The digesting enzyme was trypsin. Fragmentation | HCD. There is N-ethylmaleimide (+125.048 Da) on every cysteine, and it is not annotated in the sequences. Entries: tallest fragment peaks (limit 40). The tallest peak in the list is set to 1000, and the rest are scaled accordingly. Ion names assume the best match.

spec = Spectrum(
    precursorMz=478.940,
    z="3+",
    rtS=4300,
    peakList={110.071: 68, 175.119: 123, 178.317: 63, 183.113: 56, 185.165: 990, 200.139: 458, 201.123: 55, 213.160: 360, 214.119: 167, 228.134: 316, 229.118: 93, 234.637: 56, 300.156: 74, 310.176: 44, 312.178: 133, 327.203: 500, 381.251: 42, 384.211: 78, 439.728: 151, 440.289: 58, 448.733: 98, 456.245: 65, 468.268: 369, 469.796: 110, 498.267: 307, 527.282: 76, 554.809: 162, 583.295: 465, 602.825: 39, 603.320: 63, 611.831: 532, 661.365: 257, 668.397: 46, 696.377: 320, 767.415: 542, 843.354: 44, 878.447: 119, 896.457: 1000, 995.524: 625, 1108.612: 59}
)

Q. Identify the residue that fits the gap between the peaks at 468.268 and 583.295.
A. The spacing of 115.027 matches aspartate (D), whose residue mass is 115.027.

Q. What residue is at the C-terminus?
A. It is arginine (R).

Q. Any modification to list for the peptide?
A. No modifications to list.

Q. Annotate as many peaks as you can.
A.
110.071  H immonium
175.119  y1
185.165  a2
200.139  internal-NL-CO
201.123  internal-VE-CO
213.160  b2
214.119  internal-VN
228.134  internal-NL
229.118  internal-VE
234.637  y4 2+
300.156  internal-VEA
310.176  b3-NH3
312.178  y2
327.203  b3
384.211  y7 2+
439.728  y8-H2O 2+
440.289  b4
448.733  y8 2+
456.245  internal-NLVE
468.268  y4
498.267  y9 2+
554.809  y10 2+
583.295  y5
602.825  y11-H2O 2+
603.320  y11-NH3 2+
611.831  y11 2+
661.365  y12 2+
668.397  b6
696.377  y6
767.415  y7
878.447  y8-H2O
896.457  y8
995.524  y9
1108.612  y10

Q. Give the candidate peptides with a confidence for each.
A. IVNLVEALDGVHR
Estimated probability: 99%

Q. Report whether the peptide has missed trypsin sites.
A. None.